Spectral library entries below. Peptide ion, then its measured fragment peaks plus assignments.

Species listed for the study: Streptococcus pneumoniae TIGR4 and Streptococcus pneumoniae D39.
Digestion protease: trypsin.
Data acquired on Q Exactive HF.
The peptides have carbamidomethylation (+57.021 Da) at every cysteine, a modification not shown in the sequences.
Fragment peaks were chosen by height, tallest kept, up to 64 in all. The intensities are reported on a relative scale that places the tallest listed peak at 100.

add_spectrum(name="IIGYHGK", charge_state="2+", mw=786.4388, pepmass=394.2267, peaks=[(59.379,2),(68.781,2),(69.071,6),(70.066,2),(72.081,5),(84.081,5,"immonium K-NH3"),(86.097,100,"immonium L/I"),(98.957,2),(100.076,3),(102.056,2),(110.071,20,"immonium H"),(125.819,2),(129.102,5,"y(1)-H2O"),(136.077,3,"immonium Y"),(147.114,3,"y(1)"),(149.024,2),(195.088,9,"int. HG"),(199.180,31,"a(2)"),(204.134,5,"y(2)"),(213.098,3),(227.179,2,"b(2)"),(233.324,2),(301.134,4),(323.185,4,"y(3)-H2O"),(340.137,12),(341.195,18,"y(3)"),(358.151,13,"int. GYH"),(526.240,2),(561.278,12,"y(5)"),(562.272,3),(815.118,2)])
P(correct): 0.95